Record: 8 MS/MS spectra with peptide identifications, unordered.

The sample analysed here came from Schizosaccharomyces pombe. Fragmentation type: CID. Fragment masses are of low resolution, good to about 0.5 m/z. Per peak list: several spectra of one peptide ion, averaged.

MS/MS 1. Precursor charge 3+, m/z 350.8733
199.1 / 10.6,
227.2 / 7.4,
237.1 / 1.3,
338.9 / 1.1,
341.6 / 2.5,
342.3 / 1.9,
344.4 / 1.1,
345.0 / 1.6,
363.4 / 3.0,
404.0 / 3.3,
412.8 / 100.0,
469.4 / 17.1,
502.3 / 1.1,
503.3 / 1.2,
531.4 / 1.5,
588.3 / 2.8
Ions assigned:
m/z 412.8: y7^2+
m/z 469.4: y8^2+
m/z 199.1: a2
m/z 227.2: b2
m/z 363.4: y6^2+
m/z 588.3: y5
Interpretation: IIVHENGIR, almost certain, 99%
Residues the ladder does not order: E5-R9

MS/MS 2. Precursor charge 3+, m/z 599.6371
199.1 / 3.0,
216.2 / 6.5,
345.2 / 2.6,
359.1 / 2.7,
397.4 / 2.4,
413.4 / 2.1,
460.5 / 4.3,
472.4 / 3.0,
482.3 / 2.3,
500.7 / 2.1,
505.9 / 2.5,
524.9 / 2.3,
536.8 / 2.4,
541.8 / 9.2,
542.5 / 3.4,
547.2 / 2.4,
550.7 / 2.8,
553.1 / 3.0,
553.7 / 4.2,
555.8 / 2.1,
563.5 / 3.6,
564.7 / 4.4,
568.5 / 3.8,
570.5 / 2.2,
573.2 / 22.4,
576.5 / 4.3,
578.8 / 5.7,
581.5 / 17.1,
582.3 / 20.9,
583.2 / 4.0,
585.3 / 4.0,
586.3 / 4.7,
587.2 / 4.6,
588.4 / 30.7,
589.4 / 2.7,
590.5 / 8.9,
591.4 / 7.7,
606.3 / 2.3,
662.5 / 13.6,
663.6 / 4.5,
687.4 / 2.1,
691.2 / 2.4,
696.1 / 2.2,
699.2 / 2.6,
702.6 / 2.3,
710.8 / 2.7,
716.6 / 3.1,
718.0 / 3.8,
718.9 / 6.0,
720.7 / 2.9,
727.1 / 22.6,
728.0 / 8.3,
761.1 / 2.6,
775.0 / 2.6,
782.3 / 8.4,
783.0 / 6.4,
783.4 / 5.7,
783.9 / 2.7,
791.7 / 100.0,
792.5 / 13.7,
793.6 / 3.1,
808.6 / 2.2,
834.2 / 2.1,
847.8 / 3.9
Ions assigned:
m/z 791.7: y12^2+
m/z 727.1: y11^2+
m/z 662.5: y10^2+
m/z 541.8: y8^2+
m/z 216.2: b2
m/z 472.4: y4
m/z 345.2: b3
Interpretation: SQEEIQYYFHLLAR, almost certain, 99%
Residues the ladder does not order: S1-Q2, I5-Q6, Y7-H10, L11-R14

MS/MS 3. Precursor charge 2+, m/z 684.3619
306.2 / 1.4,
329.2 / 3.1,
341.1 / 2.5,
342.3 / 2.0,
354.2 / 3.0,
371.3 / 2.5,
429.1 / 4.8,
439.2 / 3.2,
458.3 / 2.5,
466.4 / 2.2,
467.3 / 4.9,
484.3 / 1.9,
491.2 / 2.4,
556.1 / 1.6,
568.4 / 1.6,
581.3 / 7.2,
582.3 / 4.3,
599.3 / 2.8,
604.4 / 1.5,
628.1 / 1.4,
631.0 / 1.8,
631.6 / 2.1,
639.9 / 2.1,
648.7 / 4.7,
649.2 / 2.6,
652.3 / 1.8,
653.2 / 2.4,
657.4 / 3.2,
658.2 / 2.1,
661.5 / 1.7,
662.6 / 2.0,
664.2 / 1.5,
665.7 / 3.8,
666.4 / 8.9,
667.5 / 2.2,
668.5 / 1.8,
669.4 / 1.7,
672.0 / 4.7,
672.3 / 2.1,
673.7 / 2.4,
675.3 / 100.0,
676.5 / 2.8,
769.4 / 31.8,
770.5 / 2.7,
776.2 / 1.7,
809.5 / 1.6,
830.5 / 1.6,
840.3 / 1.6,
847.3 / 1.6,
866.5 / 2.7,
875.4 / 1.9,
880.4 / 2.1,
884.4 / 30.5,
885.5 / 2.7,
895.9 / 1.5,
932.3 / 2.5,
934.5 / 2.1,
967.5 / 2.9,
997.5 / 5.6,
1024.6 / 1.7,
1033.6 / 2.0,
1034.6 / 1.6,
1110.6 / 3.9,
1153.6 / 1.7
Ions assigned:
m/z 675.3: precursor-18^2+
m/z 769.4: y7
m/z 884.4: y8
m/z 581.3: b5-18
m/z 997.5: y9
m/z 467.3: b4-17
m/z 1110.6: y10
m/z 329.2: y3
m/z 354.2: b3-17
m/z 599.3: b5
m/z 770.5: y7 isotope
m/z 885.5: y8 isotope
m/z 866.5: y8-18
m/z 458.3: y4
m/z 371.3: b3
m/z 672.3: y6
Interpretation: QELIDPTLEGPR, almost certain, 99%
Residues the ladder does not order: Q1-E2, T7-L8, G10-R12

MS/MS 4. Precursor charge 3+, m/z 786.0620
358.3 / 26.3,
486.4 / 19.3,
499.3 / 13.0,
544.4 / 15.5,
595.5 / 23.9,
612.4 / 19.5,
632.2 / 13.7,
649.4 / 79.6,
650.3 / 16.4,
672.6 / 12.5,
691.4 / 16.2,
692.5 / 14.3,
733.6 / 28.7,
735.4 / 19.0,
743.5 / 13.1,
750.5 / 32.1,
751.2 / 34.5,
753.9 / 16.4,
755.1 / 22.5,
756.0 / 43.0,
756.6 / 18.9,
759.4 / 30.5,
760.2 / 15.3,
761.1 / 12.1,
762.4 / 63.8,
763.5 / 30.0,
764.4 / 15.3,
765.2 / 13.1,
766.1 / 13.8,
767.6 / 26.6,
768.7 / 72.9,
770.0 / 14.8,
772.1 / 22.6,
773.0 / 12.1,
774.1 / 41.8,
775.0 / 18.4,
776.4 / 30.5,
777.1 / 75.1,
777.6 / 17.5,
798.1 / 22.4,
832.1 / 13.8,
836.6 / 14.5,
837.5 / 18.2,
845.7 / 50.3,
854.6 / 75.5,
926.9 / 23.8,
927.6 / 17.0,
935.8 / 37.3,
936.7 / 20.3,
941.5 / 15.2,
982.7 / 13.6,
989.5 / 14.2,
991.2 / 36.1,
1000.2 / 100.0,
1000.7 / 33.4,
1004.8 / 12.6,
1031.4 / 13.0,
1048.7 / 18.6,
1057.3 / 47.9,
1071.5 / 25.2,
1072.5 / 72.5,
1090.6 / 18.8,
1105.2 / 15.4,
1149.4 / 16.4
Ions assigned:
m/z 1000.2: b17^2+
m/z 649.4: y5
m/z 854.6: b15^2+
m/z 762.4: y6
m/z 845.7: b15-18^2+
m/z 1057.3: b18^2+
m/z 935.8: b16^2+
m/z 991.2: b17-18^2+
m/z 763.5: y6 isotope
m/z 358.3: y3
m/z 1071.5: y18^2+
m/z 595.5: b11-18^2+
m/z 798.1: b14^2+
m/z 486.4: y4
m/z 650.3: y5 isotope
m/z 989.5: y8
Interpretation: SQVINHNAETIC(+57.02)NLLYQNPK, almost certain, 99%
Residues the ladder does not order: S1-Q2, V3-C12, N13-L14, P19-K20

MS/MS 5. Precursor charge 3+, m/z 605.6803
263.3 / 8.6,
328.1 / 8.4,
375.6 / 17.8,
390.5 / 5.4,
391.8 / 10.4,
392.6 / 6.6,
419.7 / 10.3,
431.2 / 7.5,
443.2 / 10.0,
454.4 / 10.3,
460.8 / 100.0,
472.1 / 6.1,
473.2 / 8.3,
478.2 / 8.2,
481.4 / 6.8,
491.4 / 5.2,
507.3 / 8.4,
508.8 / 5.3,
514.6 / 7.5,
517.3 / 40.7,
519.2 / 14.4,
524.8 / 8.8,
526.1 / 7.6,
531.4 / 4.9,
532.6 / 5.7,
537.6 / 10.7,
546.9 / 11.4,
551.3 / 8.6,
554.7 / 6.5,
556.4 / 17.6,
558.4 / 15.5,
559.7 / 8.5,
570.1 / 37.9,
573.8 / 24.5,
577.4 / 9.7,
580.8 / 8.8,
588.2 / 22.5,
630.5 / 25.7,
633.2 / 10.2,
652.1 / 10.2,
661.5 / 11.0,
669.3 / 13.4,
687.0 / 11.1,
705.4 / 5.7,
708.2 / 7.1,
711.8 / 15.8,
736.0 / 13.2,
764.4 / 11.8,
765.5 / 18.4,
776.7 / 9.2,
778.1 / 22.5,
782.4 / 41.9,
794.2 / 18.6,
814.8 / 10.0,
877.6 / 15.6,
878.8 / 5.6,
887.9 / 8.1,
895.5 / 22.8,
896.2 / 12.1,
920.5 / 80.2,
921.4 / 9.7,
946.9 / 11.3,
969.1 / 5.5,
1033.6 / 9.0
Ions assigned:
m/z 460.8: y8^2+
m/z 920.5: y8
m/z 782.4: b8
m/z 517.3: y9^2+
m/z 630.5: y11^2+
m/z 573.8: y10^2+
m/z 895.5: b9
m/z 556.4: b6
m/z 669.3: b7 or b13^2+
m/z 687.0: y12^2+
m/z 391.8: b8^2+
m/z 443.2: b5
m/z 921.4: y8 isotope
m/z 1033.6: y9
m/z 478.2: y4
m/z 531.4: b11-18^2+
Interpretation: SGNALLLLLPSEEAFLK, highly likely, 90%
Residues the ladder does not order: S1-L5, P10-E13, A14-K17

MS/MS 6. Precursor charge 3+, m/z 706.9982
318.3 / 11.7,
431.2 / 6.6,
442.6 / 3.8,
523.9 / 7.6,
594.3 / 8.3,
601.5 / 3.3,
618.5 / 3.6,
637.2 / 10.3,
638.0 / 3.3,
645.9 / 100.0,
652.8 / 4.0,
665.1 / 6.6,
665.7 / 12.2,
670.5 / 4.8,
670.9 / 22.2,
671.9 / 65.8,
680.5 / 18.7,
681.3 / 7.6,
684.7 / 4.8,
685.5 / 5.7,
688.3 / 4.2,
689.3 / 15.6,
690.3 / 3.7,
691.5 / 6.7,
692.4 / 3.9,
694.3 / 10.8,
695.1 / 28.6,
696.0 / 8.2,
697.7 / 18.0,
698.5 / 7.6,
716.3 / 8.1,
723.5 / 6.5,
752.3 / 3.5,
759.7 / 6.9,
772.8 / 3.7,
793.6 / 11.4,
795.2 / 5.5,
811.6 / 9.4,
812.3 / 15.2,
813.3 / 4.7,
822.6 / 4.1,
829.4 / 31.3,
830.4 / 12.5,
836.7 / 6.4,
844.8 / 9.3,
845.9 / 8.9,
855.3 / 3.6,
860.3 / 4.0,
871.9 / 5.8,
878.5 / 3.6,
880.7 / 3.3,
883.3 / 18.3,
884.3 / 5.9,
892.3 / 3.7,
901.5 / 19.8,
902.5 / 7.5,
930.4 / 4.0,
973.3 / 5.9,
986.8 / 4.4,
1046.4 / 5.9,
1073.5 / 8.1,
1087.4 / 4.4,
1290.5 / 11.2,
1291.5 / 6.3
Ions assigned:
m/z 645.9: y10^2+
m/z 829.4: b8
m/z 901.5: b15^2+
m/z 883.3: y7
m/z 812.3: b8-17
m/z 830.4: b8 isotope
m/z 318.3: y3
m/z 1290.5: y10
m/z 844.8: b14^2+
m/z 594.3: y5
m/z 1073.5: b10
m/z 716.3: b7
m/z 523.9: y8^2+
m/z 431.2: y4
m/z 1291.5: y10 isotope
m/z 884.3: y7 isotope
m/z 1046.4: y8
m/z 813.3: b8-17 isotope
m/z 688.3: a7
Interpretation: QSNVATDIPFYC(+57.02)EYINGK, almost certain, 99%
Residues the ladder does not order: Q1-D7, P9-F10, C12-E13, N16-K18

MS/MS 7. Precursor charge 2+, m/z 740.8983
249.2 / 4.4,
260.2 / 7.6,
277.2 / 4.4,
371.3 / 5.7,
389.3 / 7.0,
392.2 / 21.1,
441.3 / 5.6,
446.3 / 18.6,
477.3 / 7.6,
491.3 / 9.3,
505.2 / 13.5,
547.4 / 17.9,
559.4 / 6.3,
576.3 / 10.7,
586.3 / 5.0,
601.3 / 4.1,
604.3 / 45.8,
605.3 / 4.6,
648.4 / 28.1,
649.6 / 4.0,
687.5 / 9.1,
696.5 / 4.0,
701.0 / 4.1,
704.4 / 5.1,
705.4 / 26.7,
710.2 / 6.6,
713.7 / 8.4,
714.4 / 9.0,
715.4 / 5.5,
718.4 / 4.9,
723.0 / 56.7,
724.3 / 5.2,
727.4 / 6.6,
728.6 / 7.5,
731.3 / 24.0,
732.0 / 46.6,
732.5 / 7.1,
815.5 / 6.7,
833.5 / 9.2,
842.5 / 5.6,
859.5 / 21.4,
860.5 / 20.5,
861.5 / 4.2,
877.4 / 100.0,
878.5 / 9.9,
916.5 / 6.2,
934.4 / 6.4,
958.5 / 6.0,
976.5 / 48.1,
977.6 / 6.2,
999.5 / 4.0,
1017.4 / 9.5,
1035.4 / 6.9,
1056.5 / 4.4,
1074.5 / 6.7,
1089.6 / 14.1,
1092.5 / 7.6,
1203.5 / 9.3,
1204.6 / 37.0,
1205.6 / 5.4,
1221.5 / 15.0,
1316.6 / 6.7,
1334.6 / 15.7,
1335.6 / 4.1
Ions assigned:
m/z 877.4: y8
m/z 976.5: y9
m/z 732.0: precursor-18^2+
m/z 604.3: b5
m/z 1204.6: y11
m/z 648.4: y6
m/z 731.3: y7-18
m/z 859.5: y8-18
m/z 392.2: b3
m/z 446.3: y4
m/z 547.4: y5
m/z 1334.6: b12
m/z 1221.5: b11
m/z 1089.6: y10
m/z 505.2: b4
m/z 576.3: a5
m/z 878.5: y8 isotope
m/z 1017.4: b9-18
m/z 1203.5: b11-18
m/z 833.5: b7
m/z 714.4: b6-18
m/z 260.2: y2
m/z 1092.5: b10
m/z 477.3: a4
m/z 389.3: y3
m/z 1035.4: b9
m/z 1316.6: b12-18
m/z 815.5: b7-18
m/z 1074.5: b10-18
m/z 934.4: b8
m/z 977.6: y9 isotope
m/z 916.5: b8-18
m/z 958.5: y9-18
m/z 371.3: y3-18
m/z 1205.6: y11 isotope
m/z 704.4: a6
m/z 586.3: b5-18
m/z 605.3: b5 isotope
m/z 249.2: a2
m/z 277.2: b2
m/z 1335.6: b12 isotope
m/z 649.6: y6 isotope
Interpretation: IYDLVQTTTGELK, almost certain, 99%
Residues the ladder does not order: I1-Y2, Q6-T7

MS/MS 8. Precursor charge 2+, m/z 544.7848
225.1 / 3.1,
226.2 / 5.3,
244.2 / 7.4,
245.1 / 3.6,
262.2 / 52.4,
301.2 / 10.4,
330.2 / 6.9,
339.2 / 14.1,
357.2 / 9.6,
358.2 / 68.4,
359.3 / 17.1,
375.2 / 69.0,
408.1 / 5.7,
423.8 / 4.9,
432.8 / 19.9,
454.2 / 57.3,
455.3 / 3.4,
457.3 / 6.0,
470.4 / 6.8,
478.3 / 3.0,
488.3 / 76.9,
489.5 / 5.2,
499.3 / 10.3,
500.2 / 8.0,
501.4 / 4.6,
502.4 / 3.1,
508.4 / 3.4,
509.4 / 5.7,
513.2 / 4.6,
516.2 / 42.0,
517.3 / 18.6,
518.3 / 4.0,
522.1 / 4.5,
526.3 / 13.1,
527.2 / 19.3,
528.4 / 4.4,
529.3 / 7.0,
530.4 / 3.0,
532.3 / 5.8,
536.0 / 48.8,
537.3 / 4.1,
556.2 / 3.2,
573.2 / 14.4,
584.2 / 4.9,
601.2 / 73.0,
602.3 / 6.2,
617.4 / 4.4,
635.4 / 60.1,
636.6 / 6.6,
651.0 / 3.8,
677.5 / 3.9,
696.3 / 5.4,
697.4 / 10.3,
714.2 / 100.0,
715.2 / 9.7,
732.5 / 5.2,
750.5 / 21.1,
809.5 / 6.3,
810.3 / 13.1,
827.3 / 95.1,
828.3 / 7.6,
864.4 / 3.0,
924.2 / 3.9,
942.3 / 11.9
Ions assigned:
m/z 714.2: b6
m/z 827.3: b7
m/z 488.3: y4
m/z 601.2: b5
m/z 375.2: y3
m/z 635.4: y5
m/z 454.2: b4
m/z 262.2: y2
m/z 536.0: precursor-18^2+
m/z 750.5: y6
m/z 432.8: y7^2+
m/z 573.2: a5
m/z 339.2: b3
m/z 810.3: b7-17
m/z 942.3: b8
m/z 697.4: b6-17
m/z 715.2: b6 isotope
m/z 357.2: y3-18
m/z 828.3: b7 isotope
m/z 244.2: y2-18
m/z 470.4: y4-18
m/z 636.6: y5 isotope
m/z 809.5: b7-18
m/z 602.3: b5 isotope
m/z 696.3: b6-18
m/z 732.5: y6-18
m/z 584.2: b5-17
m/z 617.4: y5-18
m/z 455.3: b4 isotope
m/z 225.1: b2
m/z 864.4: y7
Interpretation: Q(-17.03)LNDFLLDK, almost certain, 99%
Residues the ladder does not order: Q1-L2